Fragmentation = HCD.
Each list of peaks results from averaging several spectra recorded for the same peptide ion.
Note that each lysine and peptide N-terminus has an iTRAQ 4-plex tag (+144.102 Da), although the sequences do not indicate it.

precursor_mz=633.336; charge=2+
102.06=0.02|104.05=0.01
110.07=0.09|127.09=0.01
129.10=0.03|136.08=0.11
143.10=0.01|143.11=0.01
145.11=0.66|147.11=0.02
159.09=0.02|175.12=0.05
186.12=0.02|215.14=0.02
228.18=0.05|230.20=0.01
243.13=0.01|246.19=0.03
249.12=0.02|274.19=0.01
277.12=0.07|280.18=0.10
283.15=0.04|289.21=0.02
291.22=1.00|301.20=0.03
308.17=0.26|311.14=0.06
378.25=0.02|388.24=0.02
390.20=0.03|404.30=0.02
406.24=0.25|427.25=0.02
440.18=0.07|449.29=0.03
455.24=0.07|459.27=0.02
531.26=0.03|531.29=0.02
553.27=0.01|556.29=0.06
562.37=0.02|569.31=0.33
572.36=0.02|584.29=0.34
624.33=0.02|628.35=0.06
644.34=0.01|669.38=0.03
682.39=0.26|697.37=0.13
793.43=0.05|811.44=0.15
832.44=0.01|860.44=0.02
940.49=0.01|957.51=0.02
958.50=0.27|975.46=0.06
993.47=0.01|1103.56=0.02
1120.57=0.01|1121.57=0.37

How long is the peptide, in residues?
Length: 7 residues.

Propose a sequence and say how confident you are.
YFELYDK (confidence 0.99)

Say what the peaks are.
- imm(E), 102.06
- imm(Y), 136.08
- tag ion, 145.11
- int(EL-CO), 215.14
- int(EL), 243.13
- int(FE-CO), 249.12
- y1-NH3, 274.19
- int(FE), 277.12
- a1, 280.18
- y1, 291.22
- b1, 308.17
- y2-H2O, 388.24
- int(FEL), 390.20
- y2, 406.24
- a2, 427.25
- b2, 455.24
- int(FELY), 553.27
- a3, 556.29
- y3, 569.31
- b3, 584.29
- p-H2O++, 624.33
- a4, 669.38
- y4, 682.39
- b4, 697.37
- y5-H2O, 793.43
- y5, 811.44
- a5, 832.44
- b5, 860.44
- y6-H2O, 940.49
- y6, 958.50
- b6, 975.46

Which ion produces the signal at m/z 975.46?
You are looking at b6 at m/z 975.46, which corresponds to the first 6 residues (YFELYD), charge 1+.

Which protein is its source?
Aminopeptidase N (M1AAP, O96935), residues 942 to 948.

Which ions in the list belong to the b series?
b1, b2, b3, b4, b5 and b6.

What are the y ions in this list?
y1, y2, y3, y4, y5 and y6.